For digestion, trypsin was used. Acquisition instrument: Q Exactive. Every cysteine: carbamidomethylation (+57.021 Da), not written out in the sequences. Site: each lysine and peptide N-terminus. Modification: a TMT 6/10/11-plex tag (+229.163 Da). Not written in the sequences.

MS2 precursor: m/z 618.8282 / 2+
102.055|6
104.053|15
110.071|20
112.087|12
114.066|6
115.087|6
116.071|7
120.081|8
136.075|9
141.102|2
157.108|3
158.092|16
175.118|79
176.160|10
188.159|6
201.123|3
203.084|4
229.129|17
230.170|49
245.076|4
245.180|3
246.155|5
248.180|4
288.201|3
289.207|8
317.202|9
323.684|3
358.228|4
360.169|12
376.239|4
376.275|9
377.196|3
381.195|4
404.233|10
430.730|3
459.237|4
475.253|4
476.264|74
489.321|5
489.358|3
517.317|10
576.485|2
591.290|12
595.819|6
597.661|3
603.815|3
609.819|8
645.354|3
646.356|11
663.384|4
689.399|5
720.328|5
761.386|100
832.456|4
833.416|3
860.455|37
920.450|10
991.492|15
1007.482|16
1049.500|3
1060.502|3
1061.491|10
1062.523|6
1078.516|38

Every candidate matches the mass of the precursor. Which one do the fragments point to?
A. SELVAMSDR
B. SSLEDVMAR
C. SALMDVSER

B
Looking at matched b and y ions, we get 4 for A, 16 for B and 4 for C.

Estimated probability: 99%
Assigned peaks: y1 +R 175.118; y2 +A 246.155; y3 +M 377.196; y4 +V 476.264; y5 +D 591.290; y6 +E 720.328; y7 +L 833.416; y8 +S 920.450; b1 +S 317.202; b2 +S 404.233; b3 +L 517.317; b4 +E 646.356; b5 +D 761.386; b6 +V 860.455; b7 +M 991.492; b8 +A 1062.523; y1-H2O 157.108; y1-NH3 158.092; y2-NH3 229.129; y3-NH3 360.169; y4-NH3 459.237; a1 289.207; a2 376.239; a3 489.321; a6 832.456; prec-H2O++ 609.819; SL internal 201.123; MA internal 203.084; ED internal 245.076; Imm-E 102.055; Imm-M 104.053; Imm-R-NH3 112.087; cleaved tag 230.170